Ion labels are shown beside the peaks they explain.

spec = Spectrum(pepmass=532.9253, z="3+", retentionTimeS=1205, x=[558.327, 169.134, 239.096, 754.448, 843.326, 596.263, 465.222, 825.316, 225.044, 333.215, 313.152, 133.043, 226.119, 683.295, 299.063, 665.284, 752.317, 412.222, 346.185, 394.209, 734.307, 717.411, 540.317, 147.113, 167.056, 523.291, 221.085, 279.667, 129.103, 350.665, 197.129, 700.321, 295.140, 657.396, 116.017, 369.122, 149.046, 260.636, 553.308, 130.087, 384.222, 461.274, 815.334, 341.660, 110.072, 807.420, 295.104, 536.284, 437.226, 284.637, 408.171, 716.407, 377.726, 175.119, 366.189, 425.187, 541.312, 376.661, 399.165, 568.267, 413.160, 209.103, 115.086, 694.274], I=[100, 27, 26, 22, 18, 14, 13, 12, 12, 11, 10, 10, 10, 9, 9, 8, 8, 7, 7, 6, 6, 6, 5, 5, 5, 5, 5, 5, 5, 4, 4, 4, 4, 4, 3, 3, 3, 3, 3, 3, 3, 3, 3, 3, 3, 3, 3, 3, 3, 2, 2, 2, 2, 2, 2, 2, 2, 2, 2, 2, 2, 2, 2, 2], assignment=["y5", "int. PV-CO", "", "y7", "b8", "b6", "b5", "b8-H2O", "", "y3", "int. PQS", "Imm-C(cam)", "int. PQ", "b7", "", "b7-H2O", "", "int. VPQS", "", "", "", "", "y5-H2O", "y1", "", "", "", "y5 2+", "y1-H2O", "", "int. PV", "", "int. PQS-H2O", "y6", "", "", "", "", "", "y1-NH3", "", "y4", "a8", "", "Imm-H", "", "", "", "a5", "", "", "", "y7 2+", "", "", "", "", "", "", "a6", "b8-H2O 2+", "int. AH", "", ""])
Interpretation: ANAHAMSC(+57.02)PVPQSVK (prob. 99%)
Modified residues: carbamidomethylation on C8; Bond coverage: 9 of 14; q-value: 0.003; Source protein: DUF3757 domain-containing protein (PSPTO_5633, Q88BW6); Location: 23-37; Measured neutral mass: 1595.754 Da

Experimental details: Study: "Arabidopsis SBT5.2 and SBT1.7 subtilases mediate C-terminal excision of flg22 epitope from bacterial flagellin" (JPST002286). Sample conditions: organism: Arabidopsis thaliana; strain: Columbia; material: submerged culture medium; genotype: wild type; medium: B5 liquid medium with 1% sucrose; extract: Lys-C/trypsin digest. Proteolytic enzyme: trypsin. MS2 spectra: HCD, acquired on Q Exactive.